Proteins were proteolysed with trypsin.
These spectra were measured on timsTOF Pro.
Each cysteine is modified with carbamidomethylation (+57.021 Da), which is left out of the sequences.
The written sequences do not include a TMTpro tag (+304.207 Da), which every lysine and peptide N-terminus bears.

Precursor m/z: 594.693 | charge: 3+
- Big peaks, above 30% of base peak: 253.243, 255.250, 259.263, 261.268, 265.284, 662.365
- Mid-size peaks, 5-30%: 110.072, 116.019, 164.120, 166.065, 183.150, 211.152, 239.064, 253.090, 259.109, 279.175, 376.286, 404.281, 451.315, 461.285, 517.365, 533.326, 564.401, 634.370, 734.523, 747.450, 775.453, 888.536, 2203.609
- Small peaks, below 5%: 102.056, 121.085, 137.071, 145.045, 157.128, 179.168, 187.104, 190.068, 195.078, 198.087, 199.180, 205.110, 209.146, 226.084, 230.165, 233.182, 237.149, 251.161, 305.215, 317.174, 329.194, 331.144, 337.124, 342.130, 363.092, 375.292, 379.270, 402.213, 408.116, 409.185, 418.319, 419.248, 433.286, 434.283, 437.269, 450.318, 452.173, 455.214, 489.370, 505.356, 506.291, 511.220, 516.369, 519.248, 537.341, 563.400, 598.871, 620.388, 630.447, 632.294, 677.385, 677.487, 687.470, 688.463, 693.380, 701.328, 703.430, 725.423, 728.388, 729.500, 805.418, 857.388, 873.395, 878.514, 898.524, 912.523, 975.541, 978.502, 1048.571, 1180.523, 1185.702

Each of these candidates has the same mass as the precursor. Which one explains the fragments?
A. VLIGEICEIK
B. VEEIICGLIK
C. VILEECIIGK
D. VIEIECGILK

Answer: B (VEEIICGLIK).

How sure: confident
Matched peaks: b_3 662.365 | b_4 775.453 | y_2 564.401 | y_1 451.315 | b_1 404.281 | b_2 533.326 | b_5 888.536 | a_1 376.286 | a_3 634.370 | y_4 734.523 | immonium E 102.056 | intact tag 305.215 | int(ICG) 331.144 | b_6 1048.571 | y_3 677.487